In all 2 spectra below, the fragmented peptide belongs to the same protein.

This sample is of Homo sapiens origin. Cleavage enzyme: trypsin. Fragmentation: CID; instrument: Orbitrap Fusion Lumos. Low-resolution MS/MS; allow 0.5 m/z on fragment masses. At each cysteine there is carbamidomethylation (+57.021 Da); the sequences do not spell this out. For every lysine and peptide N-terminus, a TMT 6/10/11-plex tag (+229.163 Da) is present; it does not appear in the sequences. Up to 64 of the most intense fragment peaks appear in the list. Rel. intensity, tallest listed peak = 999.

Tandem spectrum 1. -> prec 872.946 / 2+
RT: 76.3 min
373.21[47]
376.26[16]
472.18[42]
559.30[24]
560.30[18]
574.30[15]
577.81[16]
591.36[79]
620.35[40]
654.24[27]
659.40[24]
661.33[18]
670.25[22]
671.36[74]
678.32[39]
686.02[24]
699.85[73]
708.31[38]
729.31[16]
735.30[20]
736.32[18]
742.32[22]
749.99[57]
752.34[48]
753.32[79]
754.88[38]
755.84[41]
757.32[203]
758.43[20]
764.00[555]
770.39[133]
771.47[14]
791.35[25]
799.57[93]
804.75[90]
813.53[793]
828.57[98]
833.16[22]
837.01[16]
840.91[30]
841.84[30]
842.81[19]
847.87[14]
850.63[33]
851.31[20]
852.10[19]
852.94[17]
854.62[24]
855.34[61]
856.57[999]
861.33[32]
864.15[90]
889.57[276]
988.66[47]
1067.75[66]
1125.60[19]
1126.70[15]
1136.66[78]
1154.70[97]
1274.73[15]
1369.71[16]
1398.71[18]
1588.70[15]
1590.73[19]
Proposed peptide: FGGEHVPNSPFQVT
Chance of being right: 99%
Identified fragments: 856.57: b6 | 813.53: b13^2+ | 764.00: b12^2+ | 889.57: y8 | 757.32: b5 | 828.57: a6 | 1154.70: b9 | 804.75: b13-H2O^2+ | 864.15: prec-H2O^2+ | 591.36: y5 | 1136.66: b9-H2O | 1067.75: b8 | 988.66: y9 | 620.35: b4 | 678.32: y6 | 758.43: b5 13C

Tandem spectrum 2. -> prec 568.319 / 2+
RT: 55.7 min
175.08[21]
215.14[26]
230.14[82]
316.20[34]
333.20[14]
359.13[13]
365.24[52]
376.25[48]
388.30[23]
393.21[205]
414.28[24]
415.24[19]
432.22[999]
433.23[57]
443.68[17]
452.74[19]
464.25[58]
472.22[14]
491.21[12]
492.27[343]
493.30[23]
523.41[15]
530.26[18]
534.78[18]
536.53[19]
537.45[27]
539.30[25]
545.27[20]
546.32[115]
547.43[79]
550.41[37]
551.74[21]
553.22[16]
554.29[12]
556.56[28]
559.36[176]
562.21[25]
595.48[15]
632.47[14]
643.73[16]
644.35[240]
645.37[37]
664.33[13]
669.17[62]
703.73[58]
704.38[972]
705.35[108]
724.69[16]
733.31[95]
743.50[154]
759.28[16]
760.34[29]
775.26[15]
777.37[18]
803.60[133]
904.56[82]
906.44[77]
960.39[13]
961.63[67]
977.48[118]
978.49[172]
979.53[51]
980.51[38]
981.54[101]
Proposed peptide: YVPDVTGR
Chance of being right: 99%
Identified fragments: 432.22: y4 | 704.38: b4 | 492.27: b2 | 644.35: y6 | 393.21: b1 | 559.36: prec-H2O^2+ | 743.50: y7 | 803.60: b5 | 705.35: b4 13C | 904.56: b6 | 961.63: b7 | 464.25: a2 | 433.23: y4 13C | 365.24: a1 | 645.37: y6 13C | 316.20: y3-NH3 | 215.14: y2-NH3 | 414.28: y4-H2O | 493.30: b2 13C | 175.08: y1

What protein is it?
Filamin-A (FLNA, P21333).